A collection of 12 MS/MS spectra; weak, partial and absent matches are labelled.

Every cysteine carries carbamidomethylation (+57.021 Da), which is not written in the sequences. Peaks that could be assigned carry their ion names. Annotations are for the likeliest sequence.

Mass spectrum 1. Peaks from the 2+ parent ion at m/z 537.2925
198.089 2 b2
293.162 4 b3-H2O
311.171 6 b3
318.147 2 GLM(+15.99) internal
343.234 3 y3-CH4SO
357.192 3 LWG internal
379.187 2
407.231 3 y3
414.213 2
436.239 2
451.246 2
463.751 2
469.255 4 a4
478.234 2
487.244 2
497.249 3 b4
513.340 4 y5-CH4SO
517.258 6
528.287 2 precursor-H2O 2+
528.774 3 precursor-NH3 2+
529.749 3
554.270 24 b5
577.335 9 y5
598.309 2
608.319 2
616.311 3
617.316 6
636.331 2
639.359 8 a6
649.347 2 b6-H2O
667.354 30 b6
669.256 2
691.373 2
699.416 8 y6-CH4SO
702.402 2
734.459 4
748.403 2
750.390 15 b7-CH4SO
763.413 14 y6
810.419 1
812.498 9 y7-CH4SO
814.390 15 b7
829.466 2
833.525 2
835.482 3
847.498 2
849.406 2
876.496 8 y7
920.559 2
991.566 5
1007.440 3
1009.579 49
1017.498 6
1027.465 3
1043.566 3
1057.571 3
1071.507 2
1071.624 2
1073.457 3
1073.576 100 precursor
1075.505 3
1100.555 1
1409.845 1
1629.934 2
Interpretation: QS(-18.01)LWGLM(+15.99)IK (90%)

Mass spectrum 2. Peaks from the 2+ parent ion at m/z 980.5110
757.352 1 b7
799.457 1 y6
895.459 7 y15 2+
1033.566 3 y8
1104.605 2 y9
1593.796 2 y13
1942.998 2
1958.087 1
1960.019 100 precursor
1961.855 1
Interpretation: GLPVTCEVAPHHLFLNR (90%)

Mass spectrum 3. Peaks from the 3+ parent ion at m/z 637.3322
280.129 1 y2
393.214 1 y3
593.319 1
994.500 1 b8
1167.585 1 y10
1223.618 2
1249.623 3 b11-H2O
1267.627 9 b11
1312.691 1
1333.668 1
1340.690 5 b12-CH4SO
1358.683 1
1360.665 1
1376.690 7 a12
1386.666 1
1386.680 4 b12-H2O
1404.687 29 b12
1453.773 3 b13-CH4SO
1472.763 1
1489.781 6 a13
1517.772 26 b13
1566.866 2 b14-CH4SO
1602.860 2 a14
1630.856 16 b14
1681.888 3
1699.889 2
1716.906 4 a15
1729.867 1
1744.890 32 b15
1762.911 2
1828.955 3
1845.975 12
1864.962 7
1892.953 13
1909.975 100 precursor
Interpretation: RRPVM(+15.99)SNHTATHILNF (75%)

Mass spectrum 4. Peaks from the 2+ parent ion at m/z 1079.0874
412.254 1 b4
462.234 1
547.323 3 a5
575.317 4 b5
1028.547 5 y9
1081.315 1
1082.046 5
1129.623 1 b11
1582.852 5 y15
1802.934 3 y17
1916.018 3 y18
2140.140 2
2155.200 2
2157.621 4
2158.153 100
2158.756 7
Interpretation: LQIGYPTVASVPHSIINGYK (90%)

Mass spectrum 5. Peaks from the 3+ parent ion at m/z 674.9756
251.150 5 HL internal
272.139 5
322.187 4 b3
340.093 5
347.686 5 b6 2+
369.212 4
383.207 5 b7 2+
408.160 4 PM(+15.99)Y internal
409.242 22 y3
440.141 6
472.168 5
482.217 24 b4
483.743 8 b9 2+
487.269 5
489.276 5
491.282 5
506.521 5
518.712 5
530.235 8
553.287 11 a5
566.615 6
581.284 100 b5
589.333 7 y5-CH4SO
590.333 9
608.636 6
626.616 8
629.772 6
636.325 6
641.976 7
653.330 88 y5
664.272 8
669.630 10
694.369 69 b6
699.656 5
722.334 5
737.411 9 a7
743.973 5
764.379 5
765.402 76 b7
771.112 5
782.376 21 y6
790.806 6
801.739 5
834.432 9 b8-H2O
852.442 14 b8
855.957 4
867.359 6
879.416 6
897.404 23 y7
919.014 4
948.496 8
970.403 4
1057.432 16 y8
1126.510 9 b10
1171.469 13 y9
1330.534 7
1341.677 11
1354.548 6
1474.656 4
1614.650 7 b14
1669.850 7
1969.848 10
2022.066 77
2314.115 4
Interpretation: AHLCVLASNCDEPM(+15.99)YVK (95%); AHLCVLASNCDEP(+15.99)MYVK (5%)
These differ only in where the modification sits.

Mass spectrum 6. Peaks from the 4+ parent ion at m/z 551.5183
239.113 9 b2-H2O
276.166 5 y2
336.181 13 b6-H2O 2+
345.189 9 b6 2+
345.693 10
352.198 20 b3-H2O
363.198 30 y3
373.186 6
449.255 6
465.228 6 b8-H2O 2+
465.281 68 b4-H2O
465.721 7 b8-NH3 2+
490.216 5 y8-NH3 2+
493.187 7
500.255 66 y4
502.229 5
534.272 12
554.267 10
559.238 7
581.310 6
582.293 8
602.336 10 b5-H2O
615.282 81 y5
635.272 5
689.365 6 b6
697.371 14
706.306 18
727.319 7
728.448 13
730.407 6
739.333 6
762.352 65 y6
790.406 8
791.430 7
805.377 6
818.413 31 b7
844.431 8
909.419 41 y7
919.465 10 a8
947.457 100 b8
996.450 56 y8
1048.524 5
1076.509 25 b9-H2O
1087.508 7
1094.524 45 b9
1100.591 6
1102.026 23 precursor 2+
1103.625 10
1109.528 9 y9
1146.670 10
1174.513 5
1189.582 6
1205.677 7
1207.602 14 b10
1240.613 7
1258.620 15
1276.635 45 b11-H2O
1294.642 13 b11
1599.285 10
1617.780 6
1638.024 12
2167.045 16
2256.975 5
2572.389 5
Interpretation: QQILHS(-18.01)EEFLSFFDHSTR (45%); QQILHSE(-18.01)EFLSFFDHSTR (20%); QQILHSEE(-18.01)FLSFFDHSTR (20%)
These differ only in where the modification sits.

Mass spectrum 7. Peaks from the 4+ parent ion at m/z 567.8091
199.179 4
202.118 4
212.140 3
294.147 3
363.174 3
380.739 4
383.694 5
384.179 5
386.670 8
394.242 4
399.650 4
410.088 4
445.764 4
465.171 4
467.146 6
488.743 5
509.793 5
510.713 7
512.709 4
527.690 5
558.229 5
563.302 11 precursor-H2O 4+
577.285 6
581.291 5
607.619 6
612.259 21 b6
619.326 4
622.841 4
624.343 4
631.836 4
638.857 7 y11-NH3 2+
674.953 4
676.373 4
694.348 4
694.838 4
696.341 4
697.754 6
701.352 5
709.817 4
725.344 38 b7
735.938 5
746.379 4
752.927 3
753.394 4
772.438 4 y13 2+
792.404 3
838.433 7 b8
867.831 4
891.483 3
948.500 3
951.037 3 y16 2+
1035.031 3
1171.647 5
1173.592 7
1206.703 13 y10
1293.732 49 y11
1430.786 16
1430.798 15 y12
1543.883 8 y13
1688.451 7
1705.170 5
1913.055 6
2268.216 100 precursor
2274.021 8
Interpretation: QGS(-18.01)IEDLLHSQVTLHSIRPR (15%); QGSIED(-18.01)LLHSQVTLHSIRPR (10%); QGSIE(-18.01)DLLHSQVTLHSIRPR (10%)
These differ only in where the modification sits.

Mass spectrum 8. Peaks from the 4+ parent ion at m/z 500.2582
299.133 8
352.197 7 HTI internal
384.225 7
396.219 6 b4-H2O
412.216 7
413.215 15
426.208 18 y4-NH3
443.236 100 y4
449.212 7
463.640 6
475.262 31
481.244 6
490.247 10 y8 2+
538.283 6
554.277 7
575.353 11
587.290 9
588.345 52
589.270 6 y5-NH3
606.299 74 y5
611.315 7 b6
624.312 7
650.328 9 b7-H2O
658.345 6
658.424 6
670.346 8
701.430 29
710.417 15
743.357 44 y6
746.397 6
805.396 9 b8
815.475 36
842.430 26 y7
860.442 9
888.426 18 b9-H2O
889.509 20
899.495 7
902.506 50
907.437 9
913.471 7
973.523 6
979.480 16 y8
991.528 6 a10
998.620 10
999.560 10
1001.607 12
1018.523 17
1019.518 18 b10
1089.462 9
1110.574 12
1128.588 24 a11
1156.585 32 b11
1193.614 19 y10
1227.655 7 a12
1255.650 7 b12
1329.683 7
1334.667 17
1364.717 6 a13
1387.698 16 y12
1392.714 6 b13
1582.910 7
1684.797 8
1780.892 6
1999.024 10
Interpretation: QLTANT(-18.01)GHTIHVHYPGNR (20%); QLT(-18.01)ANTGHTIHVHYPGNR (15%)
These differ only in where the modification sits.

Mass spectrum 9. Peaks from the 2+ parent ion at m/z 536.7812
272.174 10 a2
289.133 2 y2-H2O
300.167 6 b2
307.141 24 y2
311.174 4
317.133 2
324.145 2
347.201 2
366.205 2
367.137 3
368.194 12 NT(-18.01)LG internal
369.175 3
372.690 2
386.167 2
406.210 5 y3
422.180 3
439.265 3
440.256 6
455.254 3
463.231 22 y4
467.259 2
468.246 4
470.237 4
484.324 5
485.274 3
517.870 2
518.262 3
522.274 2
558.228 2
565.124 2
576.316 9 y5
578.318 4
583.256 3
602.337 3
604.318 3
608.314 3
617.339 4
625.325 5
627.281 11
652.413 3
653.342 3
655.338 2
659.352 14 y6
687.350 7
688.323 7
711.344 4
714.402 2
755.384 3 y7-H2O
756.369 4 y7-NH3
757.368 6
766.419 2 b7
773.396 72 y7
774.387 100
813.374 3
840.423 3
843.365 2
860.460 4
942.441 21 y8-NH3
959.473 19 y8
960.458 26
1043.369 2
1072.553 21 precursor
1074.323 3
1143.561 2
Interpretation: LWNT(-18.01)LGVCK (90%)

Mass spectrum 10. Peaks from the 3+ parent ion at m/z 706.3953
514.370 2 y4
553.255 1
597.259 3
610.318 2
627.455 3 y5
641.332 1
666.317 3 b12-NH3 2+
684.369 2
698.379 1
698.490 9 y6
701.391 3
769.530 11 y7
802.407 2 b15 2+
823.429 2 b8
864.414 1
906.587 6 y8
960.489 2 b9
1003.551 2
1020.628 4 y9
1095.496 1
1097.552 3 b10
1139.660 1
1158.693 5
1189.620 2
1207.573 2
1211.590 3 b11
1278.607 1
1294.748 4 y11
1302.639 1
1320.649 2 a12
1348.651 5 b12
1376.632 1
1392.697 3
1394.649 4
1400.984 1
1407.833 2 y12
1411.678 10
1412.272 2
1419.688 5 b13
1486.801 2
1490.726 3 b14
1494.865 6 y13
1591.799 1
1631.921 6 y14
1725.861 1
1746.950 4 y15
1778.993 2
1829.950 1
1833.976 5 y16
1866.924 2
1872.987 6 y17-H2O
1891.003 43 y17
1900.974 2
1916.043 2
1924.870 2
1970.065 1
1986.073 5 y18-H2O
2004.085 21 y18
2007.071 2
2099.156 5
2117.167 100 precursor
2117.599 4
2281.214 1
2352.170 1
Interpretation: LLGSDHSLHHNHAALILIR (99%)

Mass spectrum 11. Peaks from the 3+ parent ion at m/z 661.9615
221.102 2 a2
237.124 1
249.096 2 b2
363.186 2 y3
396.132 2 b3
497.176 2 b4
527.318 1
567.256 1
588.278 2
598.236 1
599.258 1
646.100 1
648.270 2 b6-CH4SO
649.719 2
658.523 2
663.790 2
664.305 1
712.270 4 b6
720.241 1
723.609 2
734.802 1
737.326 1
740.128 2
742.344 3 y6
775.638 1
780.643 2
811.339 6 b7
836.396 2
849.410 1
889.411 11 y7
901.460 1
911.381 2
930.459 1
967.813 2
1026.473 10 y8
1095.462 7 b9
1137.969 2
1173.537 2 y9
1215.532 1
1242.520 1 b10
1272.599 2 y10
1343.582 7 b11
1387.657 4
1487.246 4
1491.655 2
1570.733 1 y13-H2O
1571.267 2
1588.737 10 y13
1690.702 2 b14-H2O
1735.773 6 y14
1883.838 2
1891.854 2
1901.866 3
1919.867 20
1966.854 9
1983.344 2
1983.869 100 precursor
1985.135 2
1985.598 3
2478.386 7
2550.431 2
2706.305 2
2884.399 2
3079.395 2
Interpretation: (-18.01)-EHM(+15.99)TTNVFHFTFMSEK (70%)

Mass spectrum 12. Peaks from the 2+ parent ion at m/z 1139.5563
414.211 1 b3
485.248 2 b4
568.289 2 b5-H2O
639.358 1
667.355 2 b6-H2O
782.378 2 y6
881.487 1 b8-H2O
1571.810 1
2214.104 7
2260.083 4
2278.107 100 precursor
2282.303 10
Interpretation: NWLATVTLGQAGM(+15.99)HATYYHK (55%)

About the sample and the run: Origin (species): Mus musculus. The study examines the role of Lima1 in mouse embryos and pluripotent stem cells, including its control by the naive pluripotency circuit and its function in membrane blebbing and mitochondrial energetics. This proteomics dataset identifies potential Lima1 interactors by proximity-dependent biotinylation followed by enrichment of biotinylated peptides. Enzymatic digestion was performed using trypsin. The mass spectrometer was timsTOF Pro. Fragment m/z values are singly charged equivalents where a charge could be assigned, and as recorded otherwise.